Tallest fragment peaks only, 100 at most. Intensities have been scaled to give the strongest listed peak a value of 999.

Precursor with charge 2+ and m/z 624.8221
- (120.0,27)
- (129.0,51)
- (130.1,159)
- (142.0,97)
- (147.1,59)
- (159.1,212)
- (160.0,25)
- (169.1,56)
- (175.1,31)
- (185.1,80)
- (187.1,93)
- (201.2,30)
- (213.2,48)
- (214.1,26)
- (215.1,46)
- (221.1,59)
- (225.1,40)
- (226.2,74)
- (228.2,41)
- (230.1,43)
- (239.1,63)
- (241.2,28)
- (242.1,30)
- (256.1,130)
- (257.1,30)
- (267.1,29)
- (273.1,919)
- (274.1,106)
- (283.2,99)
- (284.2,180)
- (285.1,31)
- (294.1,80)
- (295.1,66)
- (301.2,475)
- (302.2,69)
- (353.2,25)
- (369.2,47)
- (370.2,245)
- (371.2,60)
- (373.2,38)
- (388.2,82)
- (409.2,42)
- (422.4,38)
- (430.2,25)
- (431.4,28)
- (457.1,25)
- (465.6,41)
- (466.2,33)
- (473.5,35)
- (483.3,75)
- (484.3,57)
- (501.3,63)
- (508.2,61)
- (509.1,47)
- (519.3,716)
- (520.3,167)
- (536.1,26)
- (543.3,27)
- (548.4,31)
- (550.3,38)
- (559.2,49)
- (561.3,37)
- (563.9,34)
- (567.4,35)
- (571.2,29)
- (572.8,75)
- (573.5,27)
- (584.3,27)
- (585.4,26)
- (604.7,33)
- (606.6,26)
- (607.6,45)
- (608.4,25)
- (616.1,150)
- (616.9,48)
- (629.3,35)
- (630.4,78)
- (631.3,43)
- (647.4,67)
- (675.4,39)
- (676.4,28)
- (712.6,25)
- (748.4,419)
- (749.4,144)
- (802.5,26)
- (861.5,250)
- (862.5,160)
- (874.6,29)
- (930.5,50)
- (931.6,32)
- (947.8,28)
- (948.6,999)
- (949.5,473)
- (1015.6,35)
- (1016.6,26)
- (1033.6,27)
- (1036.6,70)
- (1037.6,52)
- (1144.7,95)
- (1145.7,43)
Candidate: NWSITQPQFK
How sure: 99%
Other contenders: none close
PTMs: none
Formula: C58H85N15O16
Theoretical neutral mass: 1247.6299 Da
Precursor error: -0.2 ppm
Matched intensity: 66%
Cleavages seen: 8 of 9
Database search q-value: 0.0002
Source protein: ErfK/YbiS/YcfS/YnhG family protein (Ccel_2590, B8I6S6)
Protein positions: 294-303
Residues the ladder does not order: N1-W2
Interpreted peaks: [(948.6, "y8"), (273.1, "a2"), (519.3, "y4"), (301.2, "b2"), (949.5, "y8 M+1"), (748.4, "y6"), (861.5, "y7"), (370.2, "b3-18"), (159.1, "immonium W"), (284.2, "b2-17"), (520.3, "y4 M+1"), (862.5, "y7 M+1"), (130.1, "y1-17"), (616.1, "p-18^2"), (749.4, "y6 M+1"), (283.2, "b2-18"), (388.2, "b3"), (294.1, "y2"), (630.4, "y5-17"), (483.3, "b4-18"), (647.4, "y5"), (147.1, "y1"), (930.5, "y8-18"), (631.3, "y5-17 M+1"), (422.4, "y3"), (584.3, "b5-18"), (120.0, "immonium F")]

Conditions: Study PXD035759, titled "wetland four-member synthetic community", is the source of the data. Conditions of this sample: organism: Ruminiclostridium cellulolyticum + Desulfovibrio vulgaris + Methanospirillum hungatei + Methanosaeta concilii; strain: H10 + Hildenborough + JF-1 + GP6; material: cells (quad-culture cell pellet); medium: modified VM medium with 10 g/L cellulose. Digestion of the proteins employed trypsin. For these measurements the instrument was LTQ Orbitrap Elite and fragmentation was done by HCD. Expect fragment mass errors of up to 0.5 m/z.